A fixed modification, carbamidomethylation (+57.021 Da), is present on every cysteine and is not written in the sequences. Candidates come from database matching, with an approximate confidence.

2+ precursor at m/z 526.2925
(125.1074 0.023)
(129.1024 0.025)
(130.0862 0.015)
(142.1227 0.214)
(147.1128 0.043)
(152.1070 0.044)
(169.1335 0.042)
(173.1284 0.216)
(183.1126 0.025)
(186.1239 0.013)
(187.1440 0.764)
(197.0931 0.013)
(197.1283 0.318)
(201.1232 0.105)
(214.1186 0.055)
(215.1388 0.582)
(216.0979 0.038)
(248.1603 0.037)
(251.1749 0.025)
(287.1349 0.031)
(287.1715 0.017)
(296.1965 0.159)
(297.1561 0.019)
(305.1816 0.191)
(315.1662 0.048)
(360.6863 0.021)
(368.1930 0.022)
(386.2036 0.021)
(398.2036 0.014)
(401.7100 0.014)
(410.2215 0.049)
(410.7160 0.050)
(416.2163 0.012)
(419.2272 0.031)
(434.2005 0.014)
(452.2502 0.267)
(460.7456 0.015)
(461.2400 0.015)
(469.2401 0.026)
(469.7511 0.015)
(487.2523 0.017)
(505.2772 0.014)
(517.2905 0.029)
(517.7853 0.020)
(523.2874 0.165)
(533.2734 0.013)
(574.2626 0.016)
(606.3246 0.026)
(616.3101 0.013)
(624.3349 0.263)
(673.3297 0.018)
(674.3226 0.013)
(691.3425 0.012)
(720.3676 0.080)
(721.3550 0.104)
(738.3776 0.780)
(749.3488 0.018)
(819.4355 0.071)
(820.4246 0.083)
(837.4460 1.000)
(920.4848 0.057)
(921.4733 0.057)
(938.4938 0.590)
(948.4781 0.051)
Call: ITVNTAFGTK - 0.99
Modified residues: none
Chemical formula: C47H78N12O15
Calculated mass: 1050.5710 Da
Error: -0.5 ppm
Matched intensity: 91%
Backbone bonds with an ion: 9 of 9
Assigned peaks: 129.1024 (y(1)-H2O+), 130.0862 (y(1)-NH3+), 147.1128 (y(1)+), 173.1284 (int(TV-CO)), 183.1126 (int(TV-H2O)), 186.1239 (int(VN-CO)), 187.1440 (a(2)+), 197.1283 (b(2)-H2O+), 201.1232 (int(TV)), 214.1186 (int(VN)), 215.1388 (b(2)+), 216.0979 (int(NT)), 248.1603 (y(2)+), 287.1349 (int(NTA)), 287.1715 (y(3)-H2O+), 296.1965 (b(3)-H2O+), 297.1561 (int(TVN-H2O)), 305.1816 (y(3)+), 315.1662 (int(TVN)), 360.6863 (y(7)-H2O++), 386.2036 (int(VNTA)), 410.2215 (y(8)-H2O++), 410.7160 (y(8)-NH3++), 416.2163 (int(TVNT)), 419.2272 (y(8)++), 434.2005 (int(NTAF)), 452.2502 (y(4)+), 460.7456 (y(9)-H2O++), 461.2400 (y(9)-NH3++), 469.7511 (y(9)++), 505.2772 (y(5)-H2O+), 517.2905 (precursor-H2O++), 523.2874 (y(5)+), 606.3246 (y(6)-H2O+), 624.3349 (y(6)+), 720.3676 (y(7)-H2O+), 721.3550 (y(7)-NH3+), 738.3776 (y(7)+), 819.4355 (y(8)-H2O+), 820.4246 (y(8)-NH3+), 837.4460 (y(8)+), 920.4848 (y(9)-H2O+), 921.4733 (y(9)-NH3+), 938.4938 (y(9)+)

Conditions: Sample conditions: run type: standard. The data were collected using HCD fragmentation. No biological sample was used; the peptides were synthesised.